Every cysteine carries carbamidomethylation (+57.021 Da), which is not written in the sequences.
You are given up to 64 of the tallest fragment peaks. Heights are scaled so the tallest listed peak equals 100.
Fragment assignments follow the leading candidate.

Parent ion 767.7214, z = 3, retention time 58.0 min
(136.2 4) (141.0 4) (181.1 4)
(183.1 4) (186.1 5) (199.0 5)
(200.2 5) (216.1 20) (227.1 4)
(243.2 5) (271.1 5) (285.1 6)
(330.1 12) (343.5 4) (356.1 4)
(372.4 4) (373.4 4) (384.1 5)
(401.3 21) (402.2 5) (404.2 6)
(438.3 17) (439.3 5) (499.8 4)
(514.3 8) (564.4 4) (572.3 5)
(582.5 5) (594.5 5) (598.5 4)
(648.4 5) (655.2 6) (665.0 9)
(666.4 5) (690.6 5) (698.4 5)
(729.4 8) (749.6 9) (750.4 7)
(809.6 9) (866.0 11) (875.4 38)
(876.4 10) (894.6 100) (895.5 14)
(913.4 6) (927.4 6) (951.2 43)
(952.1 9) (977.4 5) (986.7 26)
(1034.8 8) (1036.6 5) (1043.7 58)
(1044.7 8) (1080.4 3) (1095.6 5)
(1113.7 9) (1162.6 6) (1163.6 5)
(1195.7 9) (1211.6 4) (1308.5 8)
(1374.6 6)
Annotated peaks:
y3 404.2
y4 564.4
y7 875.4
y7 2+ 438.3
y10 1162.6
y12 1374.6
y14 2+ 809.6
y15 2+ 866.0
y16 2+ 894.6
y17 2+ 951.2
y18 2+ 986.7
y19 2+ 1043.7
b2 216.1
b3 330.1
b4 401.3
b5 514.3
b9 927.4
b2-NH3 199.0
b4-NH3 384.1
b7-H2O 666.4
b4 isotope 402.2
y7 isotope 876.4
y10 isotope 1163.6
Candidates, best first:
1. SQNAIGISRPDTSVPITCQEK: high
Mods: only the fixed ones
Matched intensity: 64%
Bonds covered: 11 of 20
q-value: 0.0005

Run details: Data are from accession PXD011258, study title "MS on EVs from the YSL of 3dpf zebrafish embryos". Sample origin: Danio rerio. The sample: material: extracellular vesicles. Protease: trypsin. Acquisition: HCD on LTQ Orbitrap. Fragments were measured at unit resolution, so match them within 0.5 m/z.